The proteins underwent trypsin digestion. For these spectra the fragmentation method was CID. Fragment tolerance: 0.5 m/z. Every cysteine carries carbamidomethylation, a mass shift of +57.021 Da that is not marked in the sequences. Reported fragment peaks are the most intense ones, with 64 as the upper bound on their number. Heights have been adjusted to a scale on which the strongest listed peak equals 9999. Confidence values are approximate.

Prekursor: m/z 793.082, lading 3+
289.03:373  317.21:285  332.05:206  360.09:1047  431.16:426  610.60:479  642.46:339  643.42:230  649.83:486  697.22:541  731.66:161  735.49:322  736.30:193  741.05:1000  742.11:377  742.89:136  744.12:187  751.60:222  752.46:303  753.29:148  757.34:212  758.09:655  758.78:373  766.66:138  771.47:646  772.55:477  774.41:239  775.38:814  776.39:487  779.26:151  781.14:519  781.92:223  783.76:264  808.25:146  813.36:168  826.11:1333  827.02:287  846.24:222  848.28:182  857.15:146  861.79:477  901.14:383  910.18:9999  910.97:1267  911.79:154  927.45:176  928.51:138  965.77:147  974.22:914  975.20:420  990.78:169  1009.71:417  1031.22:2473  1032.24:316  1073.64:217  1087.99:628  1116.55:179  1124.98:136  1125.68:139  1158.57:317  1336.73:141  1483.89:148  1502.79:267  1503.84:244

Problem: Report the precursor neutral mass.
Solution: 2376.224 Da; that is (m/z − 1.00728) times 3.

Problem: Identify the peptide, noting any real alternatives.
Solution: [Acetyl]-MDAAKPAPAPARPAGPGLYADIGK (99%)

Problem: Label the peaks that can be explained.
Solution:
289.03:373[b2]  317.21:285[y3]  332.05:206[a3]  360.09:1047[b3]  431.16:426[b4]  610.60:479[b12^2+]  642.46:339[unknown]  643.42:230[unknown]  649.83:486[unknown]  697.22:541[y22^3+]  731.66:161[unknown]  735.49:322[y23^3+]  736.30:193[unknown]  741.05:1000[unknown]  742.11:377[unknown]  742.89:136[unknown]  744.12:187[unknown]  751.60:222[unknown]  752.46:303[unknown]  753.29:148[unknown]  757.34:212[unknown]  758.09:655[unknown]  758.78:373[unknown]  766.66:138[unknown]  771.47:646[b16^2+]  772.55:477[unknown]  774.41:239[unknown]  775.38:814[unknown]  776.39:487[unknown]  779.26:151[unknown]  781.14:519[unknown]  781.92:223[unknown]  783.76:264[unknown]  808.25:146[unknown]  813.36:168[unknown]  826.11:1333[y17^2+]  827.02:287[unknown]  846.24:222[unknown]  848.28:182[unknown]  857.15:146[unknown]  861.79:477[y18^2+]  901.14:383[y19-H2O^2+]  910.18:9999[y19^2+]  910.97:1267[unknown]  911.79:154[unknown]  927.45:176[unknown]  928.51:138[unknown]  965.77:147[unknown]  974.22:914[y20^2+]  975.20:420[unknown]  990.78:169[unknown]  1009.71:417[y21^2+]  1031.22:2473[b21^2+]  1032.24:316[unknown]  1073.64:217[unknown]  1087.99:628[unknown]  1116.55:179[unknown]  1124.98:136[unknown]  1125.68:139[unknown]  1158.57:317[y12]  1336.73:141[unknown]  1483.89:148[unknown]  1502.79:267[unknown]  1503.84:244[unknown]

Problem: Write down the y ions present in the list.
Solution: y3, y12, y17, y18, y19, y20, y21, y22 and y23.

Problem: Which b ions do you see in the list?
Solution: b2, b3, b4, b12, b16 and b21.

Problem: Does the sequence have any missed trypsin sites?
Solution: No site was missed.

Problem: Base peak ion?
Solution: What appears at m/z 910.18 is y19^2+, namely the last 19 residues (PAPAPARPAGPGLYADIGK), charge 2+.